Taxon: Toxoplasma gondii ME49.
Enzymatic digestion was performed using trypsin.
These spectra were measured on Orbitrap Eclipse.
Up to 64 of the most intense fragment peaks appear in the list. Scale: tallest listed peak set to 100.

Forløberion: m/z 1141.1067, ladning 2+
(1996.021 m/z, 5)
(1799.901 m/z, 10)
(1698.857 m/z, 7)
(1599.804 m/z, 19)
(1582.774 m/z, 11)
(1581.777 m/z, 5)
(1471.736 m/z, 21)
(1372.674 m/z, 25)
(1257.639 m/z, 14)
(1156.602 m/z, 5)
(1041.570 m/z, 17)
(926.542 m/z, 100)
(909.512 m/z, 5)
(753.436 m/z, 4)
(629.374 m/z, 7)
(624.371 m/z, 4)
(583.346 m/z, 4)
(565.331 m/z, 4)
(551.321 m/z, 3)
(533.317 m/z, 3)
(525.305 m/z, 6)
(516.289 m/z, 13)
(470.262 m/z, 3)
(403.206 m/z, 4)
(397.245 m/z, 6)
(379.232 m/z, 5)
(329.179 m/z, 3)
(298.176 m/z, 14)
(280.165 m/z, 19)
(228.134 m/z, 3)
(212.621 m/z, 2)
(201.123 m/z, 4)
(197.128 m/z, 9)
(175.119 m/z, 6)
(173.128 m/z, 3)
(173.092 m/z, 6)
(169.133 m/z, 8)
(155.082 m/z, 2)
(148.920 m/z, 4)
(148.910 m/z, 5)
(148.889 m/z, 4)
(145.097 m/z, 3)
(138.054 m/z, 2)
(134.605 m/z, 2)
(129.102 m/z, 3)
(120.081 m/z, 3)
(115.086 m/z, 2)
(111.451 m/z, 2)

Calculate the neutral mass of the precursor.
Using (m/z − 1.00728) × 2, the mass is 2280.199 Da.

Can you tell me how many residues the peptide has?
21 residues long.

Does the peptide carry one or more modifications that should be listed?
Nope.

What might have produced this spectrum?
TALPVTVQVDTDDPSLILNNR, secure, 99%

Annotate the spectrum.
  926.542 y8
  1372.674 y12
  1471.736 y13
  1599.804 y14
  280.165 internal PVT-H2O
  1041.570 y9
  1257.639 y11
  298.176 internal PVT
  516.289 y4
  1582.774 y14-NH3
  1799.901 y16
  197.128 internal PV
  169.133 internal PV-CO
  1698.857 y15
  629.374 y5
  175.119 y1
  397.245 internal PVTV
  525.305 internal PVTVQ
  173.092 b2
  1156.602 y10
  909.512 y8-NH3
  1581.777 y14-H2O
  1996.021 y18
  403.206 y3
  201.123 internal VT
  565.331 b6-H2O
  624.371 internal PVTVQV
  583.346 b6
  173.128 internal VT-CO
  329.179 internal TVQ
  145.097 a2
  228.134 internal VQ
  155.082 b2-H2O